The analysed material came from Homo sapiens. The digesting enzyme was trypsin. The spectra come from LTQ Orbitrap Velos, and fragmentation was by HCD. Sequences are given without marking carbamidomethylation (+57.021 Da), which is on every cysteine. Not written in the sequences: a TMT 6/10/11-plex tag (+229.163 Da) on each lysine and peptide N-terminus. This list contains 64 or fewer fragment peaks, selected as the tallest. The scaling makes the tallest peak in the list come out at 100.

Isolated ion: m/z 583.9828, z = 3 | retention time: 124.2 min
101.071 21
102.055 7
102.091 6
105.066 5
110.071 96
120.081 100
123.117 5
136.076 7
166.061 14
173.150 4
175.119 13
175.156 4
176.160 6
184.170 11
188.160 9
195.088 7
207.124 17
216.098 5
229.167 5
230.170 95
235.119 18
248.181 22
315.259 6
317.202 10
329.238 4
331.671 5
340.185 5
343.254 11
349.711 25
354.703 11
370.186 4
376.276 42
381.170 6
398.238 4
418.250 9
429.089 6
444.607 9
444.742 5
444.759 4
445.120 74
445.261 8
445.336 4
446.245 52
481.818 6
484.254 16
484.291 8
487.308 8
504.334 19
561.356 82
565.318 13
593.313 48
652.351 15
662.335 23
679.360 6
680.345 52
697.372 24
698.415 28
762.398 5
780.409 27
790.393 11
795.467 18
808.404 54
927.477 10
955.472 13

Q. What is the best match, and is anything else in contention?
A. SEFSQFPHGQK
Est. probability: 99%

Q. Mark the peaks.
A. 101.071 = immonium Q; 102.055 = immonium E; 110.071 = immonium H; 120.081 = immonium F; 195.088 = int(HG); 207.124 = int(PH-CO); 216.098 = int(SQ); 230.170 = intact tag; 235.119 = int(PH); 317.202 = b1; 349.711 = y4++; 376.276 = y1; 398.238 = y5++; 418.250 = a2; 446.245 = b2; 487.308 = y2-NH3; 504.334 = y2; 561.356 = y3; 565.318 = a3; 593.313 = b3; 652.351 = a4; 662.335 = b4-H2O; 680.345 = b4; 698.415 = y4; 780.409 = a5; 790.393 = b5-H2O; 795.467 = y5; 808.404 = b5; 927.477 = a6; 955.472 = b6